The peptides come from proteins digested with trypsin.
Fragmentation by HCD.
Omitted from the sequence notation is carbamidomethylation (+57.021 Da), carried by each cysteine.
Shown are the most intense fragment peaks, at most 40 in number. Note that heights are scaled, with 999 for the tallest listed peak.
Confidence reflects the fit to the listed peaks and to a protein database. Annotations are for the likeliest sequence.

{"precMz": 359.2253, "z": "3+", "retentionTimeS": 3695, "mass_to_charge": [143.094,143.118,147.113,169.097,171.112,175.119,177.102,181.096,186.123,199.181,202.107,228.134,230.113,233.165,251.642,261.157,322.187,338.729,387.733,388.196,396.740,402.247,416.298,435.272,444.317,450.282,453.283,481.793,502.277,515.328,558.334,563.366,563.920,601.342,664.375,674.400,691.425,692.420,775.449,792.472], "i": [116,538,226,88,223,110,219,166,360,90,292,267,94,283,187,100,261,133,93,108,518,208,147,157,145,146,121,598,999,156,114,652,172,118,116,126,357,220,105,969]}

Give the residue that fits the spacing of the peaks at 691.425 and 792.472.
The step is 101.047; threonine (T) has residue mass 101.048 and matches it.

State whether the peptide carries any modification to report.
Modifications to report: none.

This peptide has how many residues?
The peptide is 9 residues long.

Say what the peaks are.
143.118 is a2; 147.113 is y1; 171.112 is b2; 230.113 is int TQ; 387.733 is y6-H2O++; 396.740 is y6++; 450.282 is y3; 453.283 is y7++; 481.793 is y8++; 563.366 is y4; 674.400 is y5-NH3; 691.425 is y5; 775.449 is y6-NH3; 792.472 is y6

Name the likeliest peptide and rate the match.
LGITQLRFK 99%